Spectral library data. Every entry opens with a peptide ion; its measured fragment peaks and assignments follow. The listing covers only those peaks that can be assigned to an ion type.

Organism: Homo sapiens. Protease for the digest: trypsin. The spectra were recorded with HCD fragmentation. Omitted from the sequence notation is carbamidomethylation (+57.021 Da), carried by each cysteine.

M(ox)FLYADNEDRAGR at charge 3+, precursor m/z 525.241
(112.087,627) = imm(R-NH3); (120.081,3159) = imm(F); (136.076,5390) = imm(Y); (175.119,2326) = y1; (207.113,1151) = YA-CO internal; (230.145,633) = y4(2+); (231.113,1908) = b2-CH4SO; (232.139,607) = y2;
(235.108,716) = YA internal; (249.160,1435) = LY-CO internal; (267.116,9999) = a2; (277.154,767) = LY internal; (295.111,4401) = b2; (303.178,1838) = y3; (344.197,2893) = b3-CH4SO; (408.195,3952) = b3;
(442.253,629) = y4-NH3; (459.279,1665) = y4; (502.232,1207) = y9(2+); (583.764,3022) = y10(2+); (640.307,1938) = y11(2+); (686.322,661) = y6-NH3; (713.842,507) = y12(2+); (714.342,539) = y12(2+) iso1;
(915.389,1164) = y8-NH3; (986.427,1424) = y9-NH3
Conf.: very strong, 99%